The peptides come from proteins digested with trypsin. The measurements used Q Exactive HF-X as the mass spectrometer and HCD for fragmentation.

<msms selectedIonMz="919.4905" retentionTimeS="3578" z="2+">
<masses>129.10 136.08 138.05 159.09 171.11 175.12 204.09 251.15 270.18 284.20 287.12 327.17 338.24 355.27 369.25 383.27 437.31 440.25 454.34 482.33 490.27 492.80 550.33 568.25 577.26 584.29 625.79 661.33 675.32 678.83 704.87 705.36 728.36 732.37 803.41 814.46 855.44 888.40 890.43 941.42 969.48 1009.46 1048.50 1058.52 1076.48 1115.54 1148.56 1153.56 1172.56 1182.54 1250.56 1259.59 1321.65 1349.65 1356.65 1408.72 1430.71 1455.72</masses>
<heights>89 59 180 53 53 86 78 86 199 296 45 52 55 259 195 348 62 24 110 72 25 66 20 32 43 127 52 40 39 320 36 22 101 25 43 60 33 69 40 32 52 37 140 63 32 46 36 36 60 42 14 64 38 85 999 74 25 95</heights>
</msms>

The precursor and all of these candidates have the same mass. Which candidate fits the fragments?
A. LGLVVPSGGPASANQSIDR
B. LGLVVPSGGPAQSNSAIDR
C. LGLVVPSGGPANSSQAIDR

Best fit: A

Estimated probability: 99%
Ion assignments:
171.11  b2
175.12  y1
270.18  internal GLV
284.20  b3
327.17  internal PASA
355.27  a4
369.25  internal GLVV
383.27  b4
454.34  a5
482.33  b5
490.27  y4
678.83  y14^2
728.36  y15^2
732.37  y6
803.41  y7
890.43  y8
1058.52  y10
1115.54  y11
1172.56  y12
1259.59  y13
1356.65  y14
1455.72  y15